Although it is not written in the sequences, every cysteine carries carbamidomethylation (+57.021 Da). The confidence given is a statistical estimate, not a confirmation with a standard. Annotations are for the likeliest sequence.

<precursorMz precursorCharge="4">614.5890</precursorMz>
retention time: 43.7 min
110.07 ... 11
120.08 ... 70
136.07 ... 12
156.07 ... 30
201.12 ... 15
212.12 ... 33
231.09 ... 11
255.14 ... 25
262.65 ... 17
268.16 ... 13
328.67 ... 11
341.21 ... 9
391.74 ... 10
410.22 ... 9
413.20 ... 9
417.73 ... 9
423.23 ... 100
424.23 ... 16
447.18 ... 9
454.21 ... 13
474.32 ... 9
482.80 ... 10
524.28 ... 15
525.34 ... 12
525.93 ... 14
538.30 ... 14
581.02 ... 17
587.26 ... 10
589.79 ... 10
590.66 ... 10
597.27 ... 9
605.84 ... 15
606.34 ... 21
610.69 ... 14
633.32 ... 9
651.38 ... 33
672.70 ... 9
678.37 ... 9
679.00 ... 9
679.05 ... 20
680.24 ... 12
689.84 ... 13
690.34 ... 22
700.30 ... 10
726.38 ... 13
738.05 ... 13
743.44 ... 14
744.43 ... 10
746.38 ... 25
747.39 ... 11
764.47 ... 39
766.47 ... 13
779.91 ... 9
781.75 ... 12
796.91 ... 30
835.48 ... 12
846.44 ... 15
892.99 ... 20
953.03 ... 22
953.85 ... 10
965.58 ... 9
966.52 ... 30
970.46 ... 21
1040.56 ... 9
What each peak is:
y1+ +H: 156.07
y2+ +V: 255.14
y4+ +PA: 423.23
y4++: 212.12
y5+ +T: 524.28
y5++: 262.65
y9+: 970.46
y13++: 689.84
y14++ +L: 746.38
y15++ +T: 796.91
y16++ +V: 846.44
b5+: 538.30
b6+ +L: 651.38
b7+ +L: 764.47
b9++ +VT: 482.80
b14++: 743.44
b16++ +PS: 835.48
b17++ +D: 892.99
b18++ +F: 966.52
b19+++ +T: 678.37
internal LS: 201.12
internal PAV: 268.16
internal LPSD: 413.20
internal PSDF: 447.18
immonium H: 110.07
immonium F: 120.08
y13++ 13C: 690.34
Suggested sequence: LLSHSLLVTLASHLPSDFTPAVH
Confidence: almost certain
Modified residues: none; Chemical formula: C113H179N29O32; Precursor mass error: -0.1 ppm; Organism: Bos taurus; Measured neutral mass: 2454.327 Da; Order not fixed by the main ion series: L1-S5, A11-L14, P15-S16, P20-A21

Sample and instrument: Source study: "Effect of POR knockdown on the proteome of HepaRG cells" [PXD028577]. In terms of species, the sample is from Homo sapiens. Conditions of this sample: strain: HepaRG; material: differentiated HepaRG cells. Digestion of the proteins employed trypsin. Mass spectrometer used: 6550 iFunnel Q-TOF LC/MS.